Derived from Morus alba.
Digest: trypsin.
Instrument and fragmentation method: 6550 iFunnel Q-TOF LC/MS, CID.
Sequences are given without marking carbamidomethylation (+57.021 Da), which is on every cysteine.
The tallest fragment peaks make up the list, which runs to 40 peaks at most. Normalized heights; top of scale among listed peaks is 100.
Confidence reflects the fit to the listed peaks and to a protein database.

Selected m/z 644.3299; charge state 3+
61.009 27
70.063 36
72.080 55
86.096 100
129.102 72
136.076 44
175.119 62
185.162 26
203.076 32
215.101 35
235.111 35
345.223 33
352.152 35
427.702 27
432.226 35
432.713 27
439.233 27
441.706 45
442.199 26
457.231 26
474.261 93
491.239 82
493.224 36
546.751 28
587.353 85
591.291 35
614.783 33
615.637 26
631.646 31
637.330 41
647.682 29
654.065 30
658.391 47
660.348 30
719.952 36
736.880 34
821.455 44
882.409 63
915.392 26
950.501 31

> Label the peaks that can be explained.
175.119 y1 +R, 345.223 y3 +AV, 474.261 y4 +E, 587.353 y5 +L, 658.391 y6 +A, 821.455 y7 +Y, 950.501 y8 +E, 882.409 b8, 441.706 b8²⁺, 491.239 b9²⁺ +V, 546.751 b10-H2O²⁺, 70.063 immonium P, 72.080 immonium V, 86.096 immonium L/I, 136.076 immonium Y

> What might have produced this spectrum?
SPDGHLFQVEYALEAVR
Confidence in the match: confident

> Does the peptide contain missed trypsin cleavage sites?
Count: 0.

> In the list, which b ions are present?
b8 and b9.

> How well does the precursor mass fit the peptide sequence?
Calc. m/z 644.3268, error +4.9 ppm.

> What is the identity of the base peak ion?
The signal at m/z 86.096 corresponds to immonium L/I, namely the immonium ion of leucine or isoleucine.